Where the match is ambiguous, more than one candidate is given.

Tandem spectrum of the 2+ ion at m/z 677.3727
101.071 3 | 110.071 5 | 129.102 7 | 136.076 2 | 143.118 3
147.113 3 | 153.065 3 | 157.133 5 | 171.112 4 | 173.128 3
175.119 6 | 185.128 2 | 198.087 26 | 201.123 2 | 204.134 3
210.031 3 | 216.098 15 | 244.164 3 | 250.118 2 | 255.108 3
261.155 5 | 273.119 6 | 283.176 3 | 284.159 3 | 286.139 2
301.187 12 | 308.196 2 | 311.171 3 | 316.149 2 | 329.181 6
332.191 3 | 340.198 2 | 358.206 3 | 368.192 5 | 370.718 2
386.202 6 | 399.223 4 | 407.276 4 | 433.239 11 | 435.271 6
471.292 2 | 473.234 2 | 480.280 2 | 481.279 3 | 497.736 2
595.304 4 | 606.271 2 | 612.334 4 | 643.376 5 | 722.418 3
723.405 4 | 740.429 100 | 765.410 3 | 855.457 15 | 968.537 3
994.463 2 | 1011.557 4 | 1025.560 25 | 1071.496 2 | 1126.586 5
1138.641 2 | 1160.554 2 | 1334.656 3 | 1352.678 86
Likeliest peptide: GSAIGIDPPITANK
Est. probability: 0.99
Molecular formula: C59H100N16O20
Theoretical neutral mass: 1352.7300 Da
Mass error: +0.6 ppm
Cleavages seen: 10 of 13
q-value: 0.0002
Protein: Glycosyl transferase, group 1 (NCAV_0577, A0A2K5AQ53)
Protein positions: 313-326
Species: Candidatus Nitrosocaldus
Neutral mass: 1352.731 Da
Peak identities: y1-H2O 129.102, IG-CO internal 143.118, y1 147.113, AI-CO internal 157.133, IG internal 171.112, AI internal 185.128, b3-H2O 198.087, b3 216.098, y2 261.155, GID internal 286.139, a4 301.187, PPI internal 308.196, b4-H2O 311.171, b4 329.181, y3 332.191, a5 358.206, b5-H2O 368.192, y7++ 370.718, b5 386.202, IGID internal 399.223, y4 433.239, PPITA internal 480.280, b6-H2O 481.279, y6 643.376, y7-H2O 722.418, y7-NH3 723.405, y7 740.429, y8 855.457, y9 968.537, y10 1025.560, y11 1138.641

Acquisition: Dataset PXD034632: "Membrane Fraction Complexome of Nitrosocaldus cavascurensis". Organism(s): Candidatus Nitrosocaldus cavascurensis. Sample conditions: material: cell membrane fraction; medium: freshwater medium with 1 mM ammonium chloride and 1 mM pyruvate; setting: bioreactor batch culture at 68 °C, pH 7.0; extract: n-dodecyl-beta-D-maltoside solubilized membrane proteins, blue-native PAGE gel bands. Digest: trypsin. Mass spectrometer used: Q Exactive HF. Fragment peaks have been charge-reduced to 1+ wherever their charge could be determined.